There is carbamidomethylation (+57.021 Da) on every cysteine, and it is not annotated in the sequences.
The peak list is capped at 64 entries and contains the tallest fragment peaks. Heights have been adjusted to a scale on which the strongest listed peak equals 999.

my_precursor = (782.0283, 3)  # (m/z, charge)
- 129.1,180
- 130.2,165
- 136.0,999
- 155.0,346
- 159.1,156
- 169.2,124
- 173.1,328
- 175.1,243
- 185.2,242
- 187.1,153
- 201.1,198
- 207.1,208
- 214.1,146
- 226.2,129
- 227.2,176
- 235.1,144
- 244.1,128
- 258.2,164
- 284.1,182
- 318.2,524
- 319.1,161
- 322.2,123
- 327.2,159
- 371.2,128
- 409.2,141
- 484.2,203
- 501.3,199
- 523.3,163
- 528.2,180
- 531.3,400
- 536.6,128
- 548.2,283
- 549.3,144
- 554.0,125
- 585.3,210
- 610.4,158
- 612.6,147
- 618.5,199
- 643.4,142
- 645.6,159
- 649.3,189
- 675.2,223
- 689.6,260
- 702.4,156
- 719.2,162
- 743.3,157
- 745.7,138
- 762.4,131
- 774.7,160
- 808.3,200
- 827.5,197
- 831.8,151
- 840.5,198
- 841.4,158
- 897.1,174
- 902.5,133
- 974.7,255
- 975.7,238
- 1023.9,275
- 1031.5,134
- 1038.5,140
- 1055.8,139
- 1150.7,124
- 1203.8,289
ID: YAPGYLNEFGGHFEITPEM[+15.9949]R
Confidence: 99%
Modified residues: oxidation on M19 | Formula: C107H150N26O32S | Calculated mass: 2343.0630 Da | Mass error: +0.0 ppm | Explained intensity: 30% | Backbone bonds with an ion: 11 of 19 | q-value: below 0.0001 | Precursor neutral mass: 2343.063 Da
Annotated peaks: 175.1 -> y1, 322.2 -> y2, 226.2 -> y3(2+), 548.2 -> y4, 649.3 -> y5, 762.4 -> y6, 1038.5 -> y8, 840.5 -> y14(2+), 897.1 -> y15(2+), 1055.8 -> y18(2+), 235.1 -> b2, 585.3 -> b11(2+), 531.3 -> y4-NH3, 371.2 -> b4-H2O, 207.1 -> a2, 136.0 -> Imm-Y

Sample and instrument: Organism(s): Mycolicibacterium smegmatis. Conditions of this sample: material: whole cells; medium: Middlebrook 7H9; time: mid-exponential phase (OD600 0.8); genotype: nagA deletion mutant. The peptides come from proteins digested with trypsin. These spectra were measured on Orbitrap Fusion. Fragments were measured at unit resolution, so match them within 0.5 m/z.